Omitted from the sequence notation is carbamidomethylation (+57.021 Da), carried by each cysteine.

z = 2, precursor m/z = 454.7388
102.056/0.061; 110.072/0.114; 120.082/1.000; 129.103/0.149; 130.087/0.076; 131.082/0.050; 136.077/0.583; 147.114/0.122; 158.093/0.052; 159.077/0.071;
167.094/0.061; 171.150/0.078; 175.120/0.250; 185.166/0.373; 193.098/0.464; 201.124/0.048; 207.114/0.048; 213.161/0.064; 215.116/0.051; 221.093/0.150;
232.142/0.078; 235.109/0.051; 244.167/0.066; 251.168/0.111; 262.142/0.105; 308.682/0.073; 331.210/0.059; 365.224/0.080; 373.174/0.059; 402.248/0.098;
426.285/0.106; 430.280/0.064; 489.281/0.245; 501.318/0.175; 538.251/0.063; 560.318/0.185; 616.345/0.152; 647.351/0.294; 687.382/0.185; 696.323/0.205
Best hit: GYADAVVGR isolated at M+1
Match confidence: 90%
Runners-up: LVSAFEDK, probability 5%
The fragments do not clearly separate these candidates.
Elemental formula: C39H62N12O13 | Calculated monoisotopic mass: 906.4559 Da | Bond coverage: 7 of 8 | Order not shown by the fragments: G1-Y2
Fragment assignments for the first candidate:
136.077: Y immonium
193.098: a_2
175.120: y_1
687.382: y_7
501.318: y_5
616.345: y_6
221.093: b_2
232.142: y_2
430.280: y_4
331.210: y_3
158.093: y_1-NH3
215.116: y_2-NH3

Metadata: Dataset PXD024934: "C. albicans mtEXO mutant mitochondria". Material from Candida albicans was analysed. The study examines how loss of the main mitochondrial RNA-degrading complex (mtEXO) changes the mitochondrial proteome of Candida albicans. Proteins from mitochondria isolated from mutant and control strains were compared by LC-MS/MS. Experimental condition: material: isolated mitochondria; extract: FASP trypsin digest. The enzyme used for digestion was trypsin. Spectra from LTQ Orbitrap Elite, fragmentation method HCD.